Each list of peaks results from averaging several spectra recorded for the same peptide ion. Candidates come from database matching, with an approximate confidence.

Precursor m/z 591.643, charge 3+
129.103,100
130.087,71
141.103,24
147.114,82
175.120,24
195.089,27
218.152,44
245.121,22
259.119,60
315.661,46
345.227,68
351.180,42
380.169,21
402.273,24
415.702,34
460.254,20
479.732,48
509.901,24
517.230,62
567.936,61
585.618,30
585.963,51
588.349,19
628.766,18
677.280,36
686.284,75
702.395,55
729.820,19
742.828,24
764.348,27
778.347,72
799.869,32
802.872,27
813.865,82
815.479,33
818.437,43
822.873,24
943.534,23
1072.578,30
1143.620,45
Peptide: HGANHLAEQLNKDGIR
Estimated probability: 0.99
Modifications: none
Molecular formula: C74H121N27O24
Calculated mass: 1771.9078 Da
Explained intensity: 42%
Protein: ATP-dependent RNA helicase RhlE (rhlE, P25888)
Protein positions: 256-271
Taxon: Escherichia coli
Stretches of unproven order: A3-N4, G14-I15
Fragment assignments: [(175.120, "y1"), (345.227, "y3"), (460.254, "y4"), (588.349, "y5"), (702.395, "y6"), (815.479, "y7"), (943.534, "y8"), (1072.578, "y9"), (1143.620, "y10"), (818.437, "y15^2+"), (195.089, "b2"), (380.169, "b4"), (517.230, "b5"), (259.119, "b5^2+"), (315.661, "b6^2+"), (351.180, "b7^2+"), (415.702, "b8^2+"), (479.732, "b9^2+")]

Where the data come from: Source species: Escherichia coli. Fragmentation method: HCD.